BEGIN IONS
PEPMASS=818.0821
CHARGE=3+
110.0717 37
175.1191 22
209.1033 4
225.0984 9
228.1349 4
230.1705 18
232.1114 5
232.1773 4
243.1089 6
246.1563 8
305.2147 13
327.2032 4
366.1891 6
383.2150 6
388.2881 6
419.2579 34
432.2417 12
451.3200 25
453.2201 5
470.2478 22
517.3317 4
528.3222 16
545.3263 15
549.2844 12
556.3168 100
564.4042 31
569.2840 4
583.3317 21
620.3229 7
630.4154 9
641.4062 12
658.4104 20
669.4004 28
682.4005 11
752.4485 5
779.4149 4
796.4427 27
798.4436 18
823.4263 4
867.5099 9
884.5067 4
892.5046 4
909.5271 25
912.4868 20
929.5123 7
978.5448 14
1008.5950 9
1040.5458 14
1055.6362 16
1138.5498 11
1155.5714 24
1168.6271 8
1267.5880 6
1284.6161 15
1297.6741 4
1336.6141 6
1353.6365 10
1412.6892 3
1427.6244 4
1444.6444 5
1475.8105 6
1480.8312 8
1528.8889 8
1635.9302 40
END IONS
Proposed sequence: [TMTpro]-NHIENQDEC[Carbamidomethyl]VLNVISHAR
Estimated confidence: almost certain
PTMs: a TMTpro tag on the N-terminus and carbamidomethylation on C9; Formula: C96[13C]7H167N31[15N]2O34S; Monoisotopic mass: 2451.2249 Da; Precursor error: -0.2 ppm; Backbone bonds with an ion: 17 of 17; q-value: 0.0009; Protein match: Large ribosomal subunit protein mL37 (MRPL37, Q9BZE1); Organism: Homo sapiens; Neutral mass: 2451.224 Da; Residues the ladder does not order: none
Explained peaks: 110.0717 H immonium, 175.1191 y1, 209.1033 internal-HA, 225.0984 internal-SH, 228.1349 internal-LN, 243.1089 internal-NQ, 246.1563 y2, 305.2147 cleaved tag, 327.2032 internal-VLN, 366.1891 y3-17, 383.2150 y3, 419.2579 b1, 453.2201 y4-17, 470.2478 y4, 528.3222 a2, 556.3168 b2, 569.2840 b7-18(2+), 583.3317 y5, 641.4062 a3, 669.4004 b3, 682.4005 y6, 779.4149 y7-17, 796.4427 y7, 798.4436 b4, 892.5046 y8-17, 909.5271 y8, 912.4868 b5, 1008.5950 y9, 1040.5458 b6, 1138.5498 b7-17, 1155.5714 b7, 1168.6271 y10, 1267.5880 b8-17, 1284.6161 b8, 1297.6741 y11, 1412.6892 y12, 1427.6244 b9-17, 1444.6444 b9

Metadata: The biological source of the sample is Homo sapiens. Recorded for this sample: strain: HepaRG. For digestion, trypsin was used.